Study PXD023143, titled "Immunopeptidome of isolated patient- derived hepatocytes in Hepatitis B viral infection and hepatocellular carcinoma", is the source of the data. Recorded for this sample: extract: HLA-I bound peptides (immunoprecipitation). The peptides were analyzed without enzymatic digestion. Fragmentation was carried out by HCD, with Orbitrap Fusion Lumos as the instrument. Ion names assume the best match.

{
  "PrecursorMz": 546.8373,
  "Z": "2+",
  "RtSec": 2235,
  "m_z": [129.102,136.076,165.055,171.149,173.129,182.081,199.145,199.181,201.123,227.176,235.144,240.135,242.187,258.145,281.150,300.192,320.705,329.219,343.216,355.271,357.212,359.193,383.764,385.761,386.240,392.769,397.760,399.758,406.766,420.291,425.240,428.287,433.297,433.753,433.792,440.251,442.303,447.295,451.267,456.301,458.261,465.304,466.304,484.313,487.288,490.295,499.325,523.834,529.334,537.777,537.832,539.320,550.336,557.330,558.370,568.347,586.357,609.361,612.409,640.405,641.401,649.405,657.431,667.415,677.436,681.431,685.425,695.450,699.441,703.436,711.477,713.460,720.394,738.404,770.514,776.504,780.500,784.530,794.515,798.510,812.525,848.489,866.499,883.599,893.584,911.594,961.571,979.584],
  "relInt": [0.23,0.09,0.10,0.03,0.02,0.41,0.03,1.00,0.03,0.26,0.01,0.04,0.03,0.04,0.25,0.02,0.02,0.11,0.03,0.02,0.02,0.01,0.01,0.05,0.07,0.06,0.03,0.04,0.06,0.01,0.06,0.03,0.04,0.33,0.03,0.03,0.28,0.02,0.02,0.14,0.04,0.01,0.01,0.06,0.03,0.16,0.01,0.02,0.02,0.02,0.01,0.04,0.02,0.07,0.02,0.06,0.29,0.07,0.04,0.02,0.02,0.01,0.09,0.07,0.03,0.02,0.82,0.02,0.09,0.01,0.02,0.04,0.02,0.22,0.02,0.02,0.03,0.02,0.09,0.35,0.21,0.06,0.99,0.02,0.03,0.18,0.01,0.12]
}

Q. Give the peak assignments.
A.
y1: 182.081
y2: 281.150
y5: 609.361
y6: 738.404
y7: 866.499
y7^2: 433.753
y8: 979.584
y8^2: 490.295
b2: 227.176
b3: 355.271
b4: 484.313
b5: 612.409
b6: 713.460
b7: 812.525
b7^2: 406.766
b8: 911.594
b8^2: 456.301
y6-18: 720.394
y7-18: 848.489
y7-17^2: 425.240
y8-18: 961.571
b4-18: 466.304
b6-18: 695.450
b7-18: 794.515
b7-18^2: 397.760
b8-18: 893.584
b8-18^2: 447.295
a2: 199.181
a7: 784.530
a8: 883.599
parent-18^2: 537.832
internal VV-28: 171.149
internal TV-28: 173.129
internal VV: 199.145
internal TV: 201.123
internal KE-18: 240.135
internal IK: 242.187
internal KE: 258.145
internal TVV: 300.192
internal KTV: 329.219
internal EKT: 359.193
internal KEK: 386.240
internal KTVV: 428.287
internal EKTV: 458.261
internal KEKT: 487.288
internal IKEK: 499.325
imm Y: 136.076

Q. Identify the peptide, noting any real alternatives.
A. IIKEKTVVY, very strong